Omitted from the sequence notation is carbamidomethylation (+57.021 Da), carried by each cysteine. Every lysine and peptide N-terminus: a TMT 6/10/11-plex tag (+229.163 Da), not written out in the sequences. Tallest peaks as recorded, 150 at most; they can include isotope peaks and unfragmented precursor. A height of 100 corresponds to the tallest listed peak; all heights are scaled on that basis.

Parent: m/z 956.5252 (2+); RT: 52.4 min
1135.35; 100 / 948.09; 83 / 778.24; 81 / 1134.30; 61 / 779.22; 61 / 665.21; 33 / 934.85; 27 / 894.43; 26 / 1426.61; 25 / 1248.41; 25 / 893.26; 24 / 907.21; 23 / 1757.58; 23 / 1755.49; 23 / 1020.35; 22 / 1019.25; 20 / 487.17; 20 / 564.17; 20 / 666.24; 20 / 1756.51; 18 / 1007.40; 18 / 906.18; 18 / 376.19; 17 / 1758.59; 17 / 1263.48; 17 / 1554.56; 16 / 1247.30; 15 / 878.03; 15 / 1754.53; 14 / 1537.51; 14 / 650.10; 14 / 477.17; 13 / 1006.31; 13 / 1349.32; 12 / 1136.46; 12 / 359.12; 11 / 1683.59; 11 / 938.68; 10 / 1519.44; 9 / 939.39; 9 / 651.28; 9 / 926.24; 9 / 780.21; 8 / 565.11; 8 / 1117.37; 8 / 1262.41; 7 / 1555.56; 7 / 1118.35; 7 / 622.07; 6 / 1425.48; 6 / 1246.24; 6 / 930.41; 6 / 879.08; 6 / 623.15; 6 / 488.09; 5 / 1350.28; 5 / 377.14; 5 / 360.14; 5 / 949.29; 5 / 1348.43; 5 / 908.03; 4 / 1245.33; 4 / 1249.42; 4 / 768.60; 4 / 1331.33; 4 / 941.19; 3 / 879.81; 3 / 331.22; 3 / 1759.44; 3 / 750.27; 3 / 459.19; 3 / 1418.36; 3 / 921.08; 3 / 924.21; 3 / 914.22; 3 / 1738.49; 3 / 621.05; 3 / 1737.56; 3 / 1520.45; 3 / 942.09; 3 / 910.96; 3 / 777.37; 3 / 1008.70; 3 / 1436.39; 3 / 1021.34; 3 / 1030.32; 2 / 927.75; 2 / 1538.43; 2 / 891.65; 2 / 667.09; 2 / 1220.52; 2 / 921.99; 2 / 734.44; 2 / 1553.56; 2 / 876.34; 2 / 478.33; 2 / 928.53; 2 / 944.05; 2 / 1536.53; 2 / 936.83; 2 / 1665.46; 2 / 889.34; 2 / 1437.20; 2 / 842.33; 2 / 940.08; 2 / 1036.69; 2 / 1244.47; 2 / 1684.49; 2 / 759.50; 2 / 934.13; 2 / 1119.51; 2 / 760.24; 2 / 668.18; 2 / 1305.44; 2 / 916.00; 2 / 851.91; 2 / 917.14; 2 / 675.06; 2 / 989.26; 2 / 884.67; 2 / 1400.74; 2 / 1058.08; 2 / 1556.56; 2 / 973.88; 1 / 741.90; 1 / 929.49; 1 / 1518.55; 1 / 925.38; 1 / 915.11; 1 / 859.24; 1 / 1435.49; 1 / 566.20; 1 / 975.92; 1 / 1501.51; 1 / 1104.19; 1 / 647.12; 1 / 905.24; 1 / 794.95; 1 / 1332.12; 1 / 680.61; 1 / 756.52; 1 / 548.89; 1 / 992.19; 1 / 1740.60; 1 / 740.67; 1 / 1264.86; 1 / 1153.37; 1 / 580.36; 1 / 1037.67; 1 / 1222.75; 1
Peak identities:
y1 376.19
y2 477.17
y3 564.17
y4 665.21
y5 778.24
y6 893.26
y7 1006.31
y9 1262.41
y10 1425.48
y11 1553.56
y11++ 777.37
b2 487.17
b3 650.10
b5 906.18
b6 1019.25
b8 1247.30
b9 1348.43
b11 1536.53
y6-NH3 876.34
b11-NH3 1519.44
a3 622.07
a4 750.27
b1 or y1-NH3 359.12
y8-NH3 or b7-NH3 1117.37
b7 or y8 1134.30
y1 13C 377.14
y2 13C 478.33
b2 13C 488.09
y3 13C 565.11
b11-NH3 13C 1520.45
ID: EQYQQLDITSTK
ID confidence: 0.99
Other candidates: none
PTMs: only the fixed ones; Chemical formula: C78[13C]8H140N18[15N]2O28; Precursor error: +0.2 ppm; Cleavages seen: 10 of 11; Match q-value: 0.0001

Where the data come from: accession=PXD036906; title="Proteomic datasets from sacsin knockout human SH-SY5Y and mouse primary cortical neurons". The sample analysed here came from Mus musculus. Protease for the digest: trypsin. The peptide ions were fragmented by CID. Fragment masses are of low resolution, good to about 0.5 m/z.